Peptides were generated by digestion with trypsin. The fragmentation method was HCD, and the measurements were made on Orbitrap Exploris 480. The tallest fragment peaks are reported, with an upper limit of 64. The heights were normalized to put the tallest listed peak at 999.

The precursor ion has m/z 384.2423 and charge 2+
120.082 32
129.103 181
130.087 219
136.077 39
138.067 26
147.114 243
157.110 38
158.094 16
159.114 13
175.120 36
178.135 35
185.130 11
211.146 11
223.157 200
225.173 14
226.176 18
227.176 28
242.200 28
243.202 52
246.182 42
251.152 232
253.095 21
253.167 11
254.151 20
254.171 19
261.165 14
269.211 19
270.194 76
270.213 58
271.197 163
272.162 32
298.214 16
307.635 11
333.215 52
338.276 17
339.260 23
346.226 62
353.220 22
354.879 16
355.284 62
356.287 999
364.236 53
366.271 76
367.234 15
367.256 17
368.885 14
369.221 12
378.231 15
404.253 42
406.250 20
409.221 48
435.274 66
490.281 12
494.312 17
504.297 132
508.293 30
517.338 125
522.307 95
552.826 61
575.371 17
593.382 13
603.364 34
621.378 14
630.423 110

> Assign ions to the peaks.
- y1 +K, 147.114
- y2 +V, 246.182
- y3 +S, 333.215
- y4 +A, 404.253
- y5 +L, 517.338
- y6 +L, 630.423
- b2 +HL, 251.152
- b3 +L, 364.236
- b4 +A, 435.274
- b5 +S, 522.307
- b6 +V, 621.378
- y1-H2O, 129.103
- y1-NH3, 130.087
- b3-H2O, 346.226
- b5-H2O, 504.297
- b6-H2O, 603.364
- a2, 223.157
- a5, 494.312
- a6, 593.382
- int. LA, 185.130
- int. LL, 227.176
- int. LAS-H2O, 254.151
- int. LAS, 272.162
- int. LLA, 298.214

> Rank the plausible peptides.
1. HLLASVK (0.99)

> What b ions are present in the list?
b2, b3, b4, b5 and b6.

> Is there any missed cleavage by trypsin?
Missed cleavages: none.

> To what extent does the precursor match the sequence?
-0.1 ppm, based on a calculated m/z of 384.2423.